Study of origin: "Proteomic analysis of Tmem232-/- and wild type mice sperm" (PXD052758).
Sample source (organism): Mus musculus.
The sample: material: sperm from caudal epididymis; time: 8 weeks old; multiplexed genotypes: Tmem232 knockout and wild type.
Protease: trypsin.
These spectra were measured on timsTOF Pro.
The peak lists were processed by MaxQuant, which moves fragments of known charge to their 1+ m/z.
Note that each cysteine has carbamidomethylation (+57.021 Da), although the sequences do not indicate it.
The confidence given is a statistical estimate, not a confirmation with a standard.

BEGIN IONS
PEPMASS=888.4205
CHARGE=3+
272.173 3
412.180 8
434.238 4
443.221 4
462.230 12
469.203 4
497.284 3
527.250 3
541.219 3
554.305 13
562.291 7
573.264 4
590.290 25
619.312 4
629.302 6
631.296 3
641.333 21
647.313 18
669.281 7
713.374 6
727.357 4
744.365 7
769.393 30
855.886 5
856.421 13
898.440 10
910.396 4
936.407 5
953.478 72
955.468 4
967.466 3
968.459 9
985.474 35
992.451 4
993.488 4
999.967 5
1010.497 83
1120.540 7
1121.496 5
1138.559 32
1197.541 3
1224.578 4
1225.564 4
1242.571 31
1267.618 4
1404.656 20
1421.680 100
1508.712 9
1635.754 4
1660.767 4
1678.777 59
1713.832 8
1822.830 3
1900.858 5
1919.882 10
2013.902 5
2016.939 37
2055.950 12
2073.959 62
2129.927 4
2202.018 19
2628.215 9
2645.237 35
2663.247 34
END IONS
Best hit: GFSGLQGPPGSP(ox)GSPGEQGPSGASGPAGPR - moderate
Marked peaks:
272.173 → y2
412.180 → int(PGEQ)
434.238 → a5
462.230 → b5
469.203 → int(PGEQG)
497.284 → y5
554.305 → y6
573.264 → b6-NH3
590.290 → b6
629.302 → b7-H2O
641.333 → y7
647.313 → b7
744.365 → b8
769.393 → y9
856.421 → y10
898.440 → b10
953.478 → y11
967.466 → b11-H2O
968.459 → b11-NH3
985.474 → b11
993.488 → y12-NH3
999.967 → y23-H2O++
1010.497 → y12
1120.540 → y13-H2O
1138.559 → y13
1224.578 → b14-H2O
1225.564 → b14-NH3
1242.571 → b14
1267.618 → y14
1404.656 → y16-NH3
1421.680 → y16
1508.712 → y17
1635.754 → b18-H2O
1660.767 → y19-H2O
1678.777 → y19
1822.830 → y21
1919.882 → y22
2016.939 → y23
2055.950 → y24-H2O
2073.959 → y24
2202.018 → y25
2663.247 → p